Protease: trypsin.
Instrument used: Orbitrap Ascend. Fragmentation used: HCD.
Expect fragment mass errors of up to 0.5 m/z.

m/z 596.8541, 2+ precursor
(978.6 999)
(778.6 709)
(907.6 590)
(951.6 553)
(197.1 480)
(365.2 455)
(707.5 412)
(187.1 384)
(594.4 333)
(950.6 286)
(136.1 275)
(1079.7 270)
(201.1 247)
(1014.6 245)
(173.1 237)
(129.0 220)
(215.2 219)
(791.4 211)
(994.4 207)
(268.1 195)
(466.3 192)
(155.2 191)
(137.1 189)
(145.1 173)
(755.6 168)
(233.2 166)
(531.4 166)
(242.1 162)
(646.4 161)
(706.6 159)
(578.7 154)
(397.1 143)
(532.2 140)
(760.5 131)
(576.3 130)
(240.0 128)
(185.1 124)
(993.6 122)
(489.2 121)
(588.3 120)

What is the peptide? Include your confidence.
LTAEAIQTPLK[+8.0142] (confidence 0.99)

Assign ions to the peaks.
  155.2 y_1
  187.1 a_2
  215.2 b_2
  268.1 b_3-H2O or y_2
  365.2 y_3
  466.3 y_4
  531.4 y_10-H2O++
  594.4 y_5
  707.5 y_6
  760.5 y_7-H2O
  778.6 y_7
  907.6 y_8
  978.6 y_9
  1079.7 y_10

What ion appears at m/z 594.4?
You are looking at y_5 at m/z 594.4, which corresponds to the last 5 residues (QTPLK), charge 1+.

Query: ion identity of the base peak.
mz=978.6; ion=y_9; description=the last 9 residues (AEAIQTPLK), charge 1+

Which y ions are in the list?
y1, y3, y4, y5, y6, y7, y8, y9 and y10.

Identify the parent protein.
Borealin (CDCA8, Q53HL2), residues 99 to 109.